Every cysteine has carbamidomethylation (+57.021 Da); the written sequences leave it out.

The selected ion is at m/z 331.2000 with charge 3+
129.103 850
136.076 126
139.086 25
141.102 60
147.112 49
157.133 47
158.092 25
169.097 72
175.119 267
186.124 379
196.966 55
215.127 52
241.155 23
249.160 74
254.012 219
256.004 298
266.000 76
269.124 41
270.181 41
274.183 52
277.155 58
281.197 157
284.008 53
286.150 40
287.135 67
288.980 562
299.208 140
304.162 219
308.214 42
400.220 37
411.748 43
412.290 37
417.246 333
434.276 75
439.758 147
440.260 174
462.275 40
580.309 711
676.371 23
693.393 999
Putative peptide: LGKLYLER - 90%
Chemical formula: C46H78N12O12 | Calculated mass: 990.5862 Da | Precursor mass error: -8.1 ppm | Matched intensity: 58% | Bonds covered: 6 of 7 | Protein: COP9 signalosome complex subunit 2 (COPS2, P61201) | Neutral mass: 990.578 Da
Matched peaks: y5 693.393, y4 580.309, int. GK 186.124, y3 417.246, y1 175.119, y2 304.162, b3-18 281.197, y7^2 439.758, b3 299.208, immonium Y 136.076, int. LY-28 249.160, y2-17 287.135, b3-18^2 141.102, int. LY 277.155, y2-18 286.150, int. GKLY 462.275, y3-17 400.220, b4 412.290, y1-17 158.092, y5-17 676.371

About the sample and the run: Material from Homo sapiens was analysed. The digesting enzyme was trypsin. Which fragmentation method? HCD.